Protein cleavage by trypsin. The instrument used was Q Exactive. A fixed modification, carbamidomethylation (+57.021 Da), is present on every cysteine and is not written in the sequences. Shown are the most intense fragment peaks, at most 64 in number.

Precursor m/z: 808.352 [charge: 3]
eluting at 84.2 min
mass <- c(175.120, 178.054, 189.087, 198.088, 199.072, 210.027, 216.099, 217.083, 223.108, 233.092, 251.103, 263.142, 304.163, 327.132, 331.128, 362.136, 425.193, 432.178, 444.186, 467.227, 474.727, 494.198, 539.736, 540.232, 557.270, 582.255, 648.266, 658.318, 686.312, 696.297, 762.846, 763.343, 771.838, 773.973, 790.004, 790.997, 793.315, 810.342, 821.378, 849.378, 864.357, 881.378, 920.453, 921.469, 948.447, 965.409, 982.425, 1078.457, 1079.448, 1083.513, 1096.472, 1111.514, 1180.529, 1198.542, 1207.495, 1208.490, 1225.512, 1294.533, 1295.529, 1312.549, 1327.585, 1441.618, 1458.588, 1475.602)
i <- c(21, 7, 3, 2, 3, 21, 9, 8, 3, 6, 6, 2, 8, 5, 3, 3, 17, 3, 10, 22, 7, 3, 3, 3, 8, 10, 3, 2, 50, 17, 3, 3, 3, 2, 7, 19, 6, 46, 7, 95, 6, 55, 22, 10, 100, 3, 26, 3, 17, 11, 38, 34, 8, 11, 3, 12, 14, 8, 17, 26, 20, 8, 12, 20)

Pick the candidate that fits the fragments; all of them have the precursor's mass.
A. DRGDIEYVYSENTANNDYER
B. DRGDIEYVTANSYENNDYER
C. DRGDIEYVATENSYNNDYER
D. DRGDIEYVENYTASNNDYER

A = DRGDIEYVYSENTANNDYER.

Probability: 0.98
Peaks accounted for:
175.120	y1+
189.087	int SE-CO
198.088	int NT-H2O
199.072	int SE-H2O
216.099	int NT
217.083	int SE
223.108	int YS-CO
233.092	int YS-H2O
251.103	int YS
263.142	int YV
304.163	y2+
331.128	int SEN
425.193	b7++
432.178	int SENT
444.186	b4+
467.227	y3+
474.727	b8++
539.736	y9-H2O++
557.270	b5+
582.255	y4+
648.266	y11-NH3++
658.318	a6+
686.312	b6+
696.297	y5+
771.838	b13++
793.315	y6-NH3+
810.342	y6+
821.378	a7+
849.378	b7+
864.357	y7-NH3+
881.378	y7+
920.453	a8+
948.447	b8+
965.409	y8-NH3+
982.425	y8+
1078.457	y9-H2O+
1079.448	y9-NH3+
1083.513	a9+
1096.472	y9+
1111.514	b9+
1180.529	b10-H2O+
1198.542	b10+
1207.495	y10-H2O+
1208.490	y10-NH3+
1225.512	y10+
1294.533	y11-H2O+
1295.529	y11-NH3+
1312.549	y11+
1327.585	b11+
1441.618	b12+
1458.588	y12-NH3+
1475.602	y12+